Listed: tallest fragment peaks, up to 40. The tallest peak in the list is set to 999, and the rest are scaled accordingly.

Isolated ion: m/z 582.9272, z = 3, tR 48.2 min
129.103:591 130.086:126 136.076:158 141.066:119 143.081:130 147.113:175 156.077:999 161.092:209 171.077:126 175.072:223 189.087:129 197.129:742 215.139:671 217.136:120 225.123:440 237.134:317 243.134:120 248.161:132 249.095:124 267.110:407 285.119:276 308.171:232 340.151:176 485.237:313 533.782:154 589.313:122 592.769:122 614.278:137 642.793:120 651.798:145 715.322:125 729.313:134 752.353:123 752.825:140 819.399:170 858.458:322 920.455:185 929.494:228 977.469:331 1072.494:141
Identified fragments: 156.077 (y1), 285.119 (y2), 485.237 (y4), 614.278 (y5), 715.322 (y6), 1072.494 (y9), 651.798 (y11++), 752.825 (y13++), 243.134 (b2), 267.110 (y2-H2O), 642.793 (y11-H2O++), 225.123 (b2-H2O), 340.151 (b3-H2O), 215.139 (a2), 161.092 (internal ST-CO), 171.077 (internal ST-H2O), 189.087 (internal ST)
Best candidate: ELDSTEDKNTESIEH, 99%
Modified residues: none
Molecular formula: C70H111N19O33
Mass error: +0.3 ppm
Intensity explained: 48%
Cleavages seen: 8 of 14
Observed mass: 1745.760 Da
Residues whose order the peaks leave open: E1-L2, D3-S4, T5-E6, D7-N9, S12-I13

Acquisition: The specimen is from Arabidopsis thaliana. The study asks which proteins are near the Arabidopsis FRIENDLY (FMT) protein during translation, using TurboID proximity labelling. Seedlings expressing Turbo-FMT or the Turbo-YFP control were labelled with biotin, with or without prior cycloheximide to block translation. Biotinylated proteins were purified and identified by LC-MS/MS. Peptides were generated by digestion with trypsin. The instrument used was Q Exactive Plus.